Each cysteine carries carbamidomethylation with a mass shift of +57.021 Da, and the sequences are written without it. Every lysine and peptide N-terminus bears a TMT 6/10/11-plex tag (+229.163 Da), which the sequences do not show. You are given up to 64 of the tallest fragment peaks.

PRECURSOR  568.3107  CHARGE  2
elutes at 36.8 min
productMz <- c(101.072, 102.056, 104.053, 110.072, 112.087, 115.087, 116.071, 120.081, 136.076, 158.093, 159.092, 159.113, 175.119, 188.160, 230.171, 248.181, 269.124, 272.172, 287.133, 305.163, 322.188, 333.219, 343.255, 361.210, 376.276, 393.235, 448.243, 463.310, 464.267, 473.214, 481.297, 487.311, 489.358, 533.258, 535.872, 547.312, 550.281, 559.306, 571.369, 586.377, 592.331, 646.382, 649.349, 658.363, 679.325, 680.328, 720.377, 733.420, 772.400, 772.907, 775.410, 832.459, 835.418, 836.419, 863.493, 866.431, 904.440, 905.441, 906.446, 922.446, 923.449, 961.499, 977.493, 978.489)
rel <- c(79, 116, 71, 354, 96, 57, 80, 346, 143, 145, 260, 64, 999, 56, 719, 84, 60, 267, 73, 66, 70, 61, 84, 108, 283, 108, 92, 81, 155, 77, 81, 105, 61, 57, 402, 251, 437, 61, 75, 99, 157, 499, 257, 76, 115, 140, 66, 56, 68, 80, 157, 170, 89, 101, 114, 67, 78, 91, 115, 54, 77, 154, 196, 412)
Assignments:
y1	175.119
y6	775.410
b1	361.210
b2	448.243
b3	547.312
b4	646.382
b5	832.459
b6	961.499
y1-NH3	158.093
y2-NH3	287.133
y3-NH3	473.214
a1	333.219
prec-H2O²⁺	559.306
E immonium	102.056
M immonium	104.053
R-NH3 immonium	112.087
W immonium	159.092
intact tag	230.171
Matches:
- MSVVWER: firm, 99%
Elemental formula: C48[13C]4H83N12[15N]O13S
Monoisotopic mass: 1134.6059 Da
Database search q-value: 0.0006
Protein: Dihydropyrimidinase-related protein 5 (Dpysl5, Q9JHU0)
Species: Rattus norvegicus
Precursor neutral mass: 1134.607 Da
Stretches of unproven order: none
Looks chimeric with: YAQGADSVEPMFR, charge 3, m/z 567.28; its peaks: y2 322.188, y4 550.281, b3 592.331, b4 649.349, y5 679.325, b6 835.418, b7 922.446

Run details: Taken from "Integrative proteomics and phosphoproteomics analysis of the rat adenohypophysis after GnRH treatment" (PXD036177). Origin (species): Rattus norvegicus. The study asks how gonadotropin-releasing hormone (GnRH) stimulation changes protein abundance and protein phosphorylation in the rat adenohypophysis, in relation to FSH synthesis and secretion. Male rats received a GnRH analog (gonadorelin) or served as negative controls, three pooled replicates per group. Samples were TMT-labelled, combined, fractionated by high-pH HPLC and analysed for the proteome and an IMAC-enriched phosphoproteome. Recorded for this sample: material: adenohypophysis; multiplexed conditions: negative control and GnRH (gonadorelin) treated. The protease here was trypsin. These are HCD spectra acquired on Q Exactive HF.